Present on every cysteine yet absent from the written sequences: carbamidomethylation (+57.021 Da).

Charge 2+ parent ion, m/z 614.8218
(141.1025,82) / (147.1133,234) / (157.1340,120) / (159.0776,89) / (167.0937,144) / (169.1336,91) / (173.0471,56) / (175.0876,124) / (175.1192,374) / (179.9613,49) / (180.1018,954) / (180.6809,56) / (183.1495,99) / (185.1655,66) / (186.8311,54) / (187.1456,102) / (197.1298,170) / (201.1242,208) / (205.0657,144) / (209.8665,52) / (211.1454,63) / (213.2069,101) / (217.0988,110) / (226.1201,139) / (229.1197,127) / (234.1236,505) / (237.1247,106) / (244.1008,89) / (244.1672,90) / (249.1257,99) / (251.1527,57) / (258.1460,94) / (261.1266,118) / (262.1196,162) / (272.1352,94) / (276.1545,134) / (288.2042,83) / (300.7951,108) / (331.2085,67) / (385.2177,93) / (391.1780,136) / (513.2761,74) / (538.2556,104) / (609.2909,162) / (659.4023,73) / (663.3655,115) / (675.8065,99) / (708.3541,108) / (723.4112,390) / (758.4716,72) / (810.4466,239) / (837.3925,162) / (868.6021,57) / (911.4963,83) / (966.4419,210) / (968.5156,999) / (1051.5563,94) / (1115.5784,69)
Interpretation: IM(+15.99)GTSPLQID(-18.01)R (probable)
PTMs: oxidation on M2 and dehydration on D10
Molecular formula: C52H89N15O17S
Matched intensity: 30%
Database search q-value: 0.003
Organism: Rattus norvegicus
Precursor neutral mass: 1227.629 Da
Explained peaks: 175.1192 (y1), 272.1352 (y2), 385.2177 (y3), 513.2761 (y4), 723.4112 (y6), 810.4466 (y7), 911.4963 (y8), 968.5156 (y9), 261.1266 (b2), 1051.5563 (y10-CH4SO), 197.1298 (b2-CH4SO)

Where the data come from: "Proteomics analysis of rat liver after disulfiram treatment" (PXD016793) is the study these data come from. The sample is from Rattus norvegicus. Sample details: strain: Sprague-Dawley; material: liver; treatment: none (standard diet alone); dose: 0 mg/kg body weight; medium: standard diet; time: 12 weeks. Protein digestion was performed with trypsin. For these measurements the instrument was Q Exactive and fragmentation was done by HCD.